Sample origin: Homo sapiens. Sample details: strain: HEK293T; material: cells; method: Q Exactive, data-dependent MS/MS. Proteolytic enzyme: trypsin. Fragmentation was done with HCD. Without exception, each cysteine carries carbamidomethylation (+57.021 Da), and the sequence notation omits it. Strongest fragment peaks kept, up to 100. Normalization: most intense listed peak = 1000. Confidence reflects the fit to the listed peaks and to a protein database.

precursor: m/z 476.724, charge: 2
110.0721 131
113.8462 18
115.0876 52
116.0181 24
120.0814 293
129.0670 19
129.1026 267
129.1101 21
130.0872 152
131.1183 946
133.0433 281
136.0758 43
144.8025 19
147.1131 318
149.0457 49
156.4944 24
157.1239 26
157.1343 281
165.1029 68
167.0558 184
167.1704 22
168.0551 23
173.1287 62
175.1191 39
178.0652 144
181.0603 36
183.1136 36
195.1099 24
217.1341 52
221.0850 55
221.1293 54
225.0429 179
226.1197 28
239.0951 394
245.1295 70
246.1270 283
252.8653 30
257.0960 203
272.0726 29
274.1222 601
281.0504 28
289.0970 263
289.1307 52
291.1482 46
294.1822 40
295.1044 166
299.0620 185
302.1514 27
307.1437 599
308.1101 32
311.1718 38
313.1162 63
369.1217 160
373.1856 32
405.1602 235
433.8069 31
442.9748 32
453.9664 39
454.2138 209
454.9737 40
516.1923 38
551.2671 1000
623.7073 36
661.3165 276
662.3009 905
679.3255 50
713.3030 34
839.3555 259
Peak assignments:
551.2671,y4+
662.3009,y5-NH3+
274.1222,b2+
307.1437,y2+
147.1131,y1+
120.0814,imm F
246.1270,a2+
133.0433,imm C(cam)
129.1026,y1-H2O+
289.0970,internal-CQ
839.3555,y6+
405.1602,internal-PFC
454.2138,y3+
130.0872,y1-NH3+
245.1295,internal-PF
217.1341,internal-PF-CO
679.3255,y5+
373.1856,internal-QPF
226.1197,internal-QP
ID: LCQPFCK
Probability: 99%
Chemical formula: C41H65N11O11S2 | Protein match: Ubiquitin conjugation factor E4 A (UBE4A, Q14139) | Location: 445-451 | Order not fixed by the main ion series: none